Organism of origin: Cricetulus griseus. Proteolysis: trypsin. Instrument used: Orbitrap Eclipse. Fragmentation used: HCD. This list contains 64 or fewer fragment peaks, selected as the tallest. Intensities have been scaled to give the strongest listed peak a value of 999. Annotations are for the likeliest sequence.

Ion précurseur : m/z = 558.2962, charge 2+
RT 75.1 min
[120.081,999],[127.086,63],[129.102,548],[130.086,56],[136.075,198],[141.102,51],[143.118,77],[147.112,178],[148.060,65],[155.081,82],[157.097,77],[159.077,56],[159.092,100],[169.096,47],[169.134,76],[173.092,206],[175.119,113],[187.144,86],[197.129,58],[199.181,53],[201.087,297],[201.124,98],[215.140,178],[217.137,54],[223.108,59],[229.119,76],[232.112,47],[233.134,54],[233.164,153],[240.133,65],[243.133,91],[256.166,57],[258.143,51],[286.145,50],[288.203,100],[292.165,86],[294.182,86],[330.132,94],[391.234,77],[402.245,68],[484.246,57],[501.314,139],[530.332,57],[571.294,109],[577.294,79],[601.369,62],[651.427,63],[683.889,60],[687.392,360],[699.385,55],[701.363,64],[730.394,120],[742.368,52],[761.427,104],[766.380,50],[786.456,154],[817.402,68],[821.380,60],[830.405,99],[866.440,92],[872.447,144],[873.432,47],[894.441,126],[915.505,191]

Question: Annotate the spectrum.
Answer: y1+ +R (175.119); y2+ +L (288.203); y3+ +N (402.245); y4+ +V (501.314); y5+ +W (687.392); y6+ +V (786.456); y7+ +E (915.505); b2+ +AE (201.087); b3+ +E (330.132); a2+ (173.092); imm. W (159.092)

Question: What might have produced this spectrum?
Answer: AEEVWVNLR [99%]

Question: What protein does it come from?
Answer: DNA repair endonuclease XPF (ERCC4, Q9QYM7), residues 443 to 451; it is shared, with other genes numbering 1.

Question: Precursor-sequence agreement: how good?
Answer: Theoretical m/z 558.2958; mass error +0.7 ppm.

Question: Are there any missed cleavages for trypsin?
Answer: There are none.

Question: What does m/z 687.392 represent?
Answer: m/z 687.392 represents y5+, namely the last 5 residues (WVNLR), charge 1+.